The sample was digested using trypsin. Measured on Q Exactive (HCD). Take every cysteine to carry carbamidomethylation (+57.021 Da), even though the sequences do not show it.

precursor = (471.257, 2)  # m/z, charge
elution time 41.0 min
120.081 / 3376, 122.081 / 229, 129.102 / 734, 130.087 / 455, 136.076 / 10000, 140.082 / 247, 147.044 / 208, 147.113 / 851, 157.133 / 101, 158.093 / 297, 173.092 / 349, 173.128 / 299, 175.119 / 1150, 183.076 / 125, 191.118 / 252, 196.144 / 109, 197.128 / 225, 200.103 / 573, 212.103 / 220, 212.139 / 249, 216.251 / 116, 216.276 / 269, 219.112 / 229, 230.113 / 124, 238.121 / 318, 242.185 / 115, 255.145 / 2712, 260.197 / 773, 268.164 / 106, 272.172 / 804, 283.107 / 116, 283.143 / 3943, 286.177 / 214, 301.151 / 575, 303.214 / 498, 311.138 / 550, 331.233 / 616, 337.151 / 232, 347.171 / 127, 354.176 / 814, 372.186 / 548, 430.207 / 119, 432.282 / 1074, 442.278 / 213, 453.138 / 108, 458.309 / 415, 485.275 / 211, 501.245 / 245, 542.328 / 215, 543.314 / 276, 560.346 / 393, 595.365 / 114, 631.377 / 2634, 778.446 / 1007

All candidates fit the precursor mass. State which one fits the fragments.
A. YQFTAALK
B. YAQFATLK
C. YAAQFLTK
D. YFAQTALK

YFAQTALK, option D. Matching the b and y ions to the spectrum gives 4 for A, 4 for B, 2 for C and 8 for D.

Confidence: 0.99
Annotation:
ion	m/z
y1	147.11
y2	260.20
y3	331.23
y4	432.28
y5	560.35
y6	631.38
y7	778.45
b2	311.14
y1-H2O	129.10
y1-NH3	130.09
y2-H2O	242.19
y5-H2O	542.33
y5-NH3	543.31
a2	283.14
internal TA	173.09
internal FA-CO	191.12
internal AQ	200.10
internal QT-H2O	212.10
internal FA	219.11
internal QT	230.11
internal TAL-H2O	268.16
internal TAL	286.18
internal AQT	301.15
internal FAQ	347.17
internal AQTA	372.19
F immonium	120.08
Y immonium	136.08